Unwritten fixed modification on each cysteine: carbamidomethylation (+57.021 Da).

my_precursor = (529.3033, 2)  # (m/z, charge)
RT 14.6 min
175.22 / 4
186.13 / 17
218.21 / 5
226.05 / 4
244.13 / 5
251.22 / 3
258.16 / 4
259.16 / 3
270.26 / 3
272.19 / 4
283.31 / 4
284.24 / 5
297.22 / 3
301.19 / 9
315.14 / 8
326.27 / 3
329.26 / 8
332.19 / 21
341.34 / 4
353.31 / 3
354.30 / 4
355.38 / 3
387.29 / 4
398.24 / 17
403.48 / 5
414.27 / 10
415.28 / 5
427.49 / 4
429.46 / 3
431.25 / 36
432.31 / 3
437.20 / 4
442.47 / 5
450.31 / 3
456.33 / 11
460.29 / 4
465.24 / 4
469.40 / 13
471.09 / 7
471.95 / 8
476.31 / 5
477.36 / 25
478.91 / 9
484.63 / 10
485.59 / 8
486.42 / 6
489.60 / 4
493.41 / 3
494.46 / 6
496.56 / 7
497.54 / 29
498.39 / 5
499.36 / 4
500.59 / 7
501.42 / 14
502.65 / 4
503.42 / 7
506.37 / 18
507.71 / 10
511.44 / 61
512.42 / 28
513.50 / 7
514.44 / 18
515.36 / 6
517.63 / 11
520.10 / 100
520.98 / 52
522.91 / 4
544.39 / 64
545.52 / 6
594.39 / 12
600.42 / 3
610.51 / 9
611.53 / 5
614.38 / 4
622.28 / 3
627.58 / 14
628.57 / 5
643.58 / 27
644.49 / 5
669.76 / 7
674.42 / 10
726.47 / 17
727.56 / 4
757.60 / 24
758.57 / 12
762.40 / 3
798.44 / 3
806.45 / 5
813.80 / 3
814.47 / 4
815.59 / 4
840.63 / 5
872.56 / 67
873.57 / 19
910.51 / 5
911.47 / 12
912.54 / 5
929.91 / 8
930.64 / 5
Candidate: GKDNVIVNAK, probability 0.99
Elemental formula: C45H80N14O15 | Calculated mass: 1056.5928 Da | Precursor mass error: -0.7 ppm | Bond coverage: 8 of 9 | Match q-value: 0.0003 | Species: Bacillus subtilis | Measured neutral mass: 1056.592 Da | Residues the ladder does not order: G1-K2
Annotation: 520.10 precursor-H2O(2+), 872.56 y8, 544.39 y5, 431.25 y4, 643.58 y6, 757.60 y7, 332.19 y3, 873.57 y8 iso1, 514.44 b5, 186.13 b2, 726.47 b7, 398.24 b4-NH3, 627.58 b6, 911.47 b9, 758.57 y7 iso1, 456.33 b9(2+), 414.27 y4-NH3, 610.51 b6-NH3, 301.19 b3, 515.36 b5 iso1, 545.52 y5 iso1, 644.49 y6 iso1, 628.57 b6 iso1, 218.21 y2, 912.54 b9 iso1, 840.63 b8, 284.24 b3-NH3, 727.56 b7 iso1, 387.29 a4, 432.31 y4 iso1

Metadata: Taxon: Bacillus subtilis subsp. subtilis str. 168. Sample conditions: strain: 168 trp+; material: cells; extract: trypsin digest; method: LTQ Orbitrap Elite, CID. Digest: trypsin. The peptide ions were fragmented by CID. Expect fragment mass errors of up to 0.5 m/z.